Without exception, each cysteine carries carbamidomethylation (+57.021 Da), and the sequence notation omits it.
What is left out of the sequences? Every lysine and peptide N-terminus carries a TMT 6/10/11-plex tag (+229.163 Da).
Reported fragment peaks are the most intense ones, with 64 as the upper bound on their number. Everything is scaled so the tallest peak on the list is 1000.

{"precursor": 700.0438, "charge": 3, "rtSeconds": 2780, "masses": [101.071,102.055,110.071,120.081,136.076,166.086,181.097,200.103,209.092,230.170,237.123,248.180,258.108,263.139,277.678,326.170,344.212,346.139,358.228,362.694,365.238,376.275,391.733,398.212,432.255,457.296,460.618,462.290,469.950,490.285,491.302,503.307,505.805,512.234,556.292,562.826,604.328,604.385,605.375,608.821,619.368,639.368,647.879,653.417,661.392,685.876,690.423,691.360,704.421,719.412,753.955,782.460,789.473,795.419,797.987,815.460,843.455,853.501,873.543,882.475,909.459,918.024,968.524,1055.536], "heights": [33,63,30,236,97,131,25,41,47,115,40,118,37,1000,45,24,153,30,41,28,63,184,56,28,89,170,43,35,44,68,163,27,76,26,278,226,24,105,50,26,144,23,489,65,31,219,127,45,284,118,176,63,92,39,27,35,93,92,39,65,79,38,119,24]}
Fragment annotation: 101.07 = imm Q; 102.06 = imm E; 120.08 = imm F; 136.08 = imm Y; 230.17 = intact tag; 326.17 = internal-PVE; 358.23 = b(1); 376.28 = y(1); 457.30 = b(2); 491.30 = y(2); 512.23 = internal-PVEAD; 604.39 = y(3); 653.42 = b(4); 719.41 = y(4); 782.46 = b(5); 853.50 = b(6); 882.48 = y(5); 968.52 = b(7)
Matches:
1) QVPVEADFTYDLDK, 99%
PTMs: only the fixed ones | Theoretical neutral mass: 2097.1036 Da | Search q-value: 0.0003 | Precursor neutral mass: 2097.110 Da | Order taken from the database: P3-V4, F8-T9

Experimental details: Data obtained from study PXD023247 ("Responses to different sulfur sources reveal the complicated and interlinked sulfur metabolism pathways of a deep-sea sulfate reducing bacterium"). Source species: Oceanidesulfovibrio marinus. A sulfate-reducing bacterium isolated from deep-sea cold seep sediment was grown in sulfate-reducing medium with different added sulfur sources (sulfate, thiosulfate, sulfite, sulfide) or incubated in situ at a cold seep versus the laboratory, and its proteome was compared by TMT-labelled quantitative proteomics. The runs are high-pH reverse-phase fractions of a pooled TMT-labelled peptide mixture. Sample conditions: run type: fraction series; strain: CS1; material: cells. The enzyme used for digestion was trypsin. Measured on Q Exactive Plus (HCD).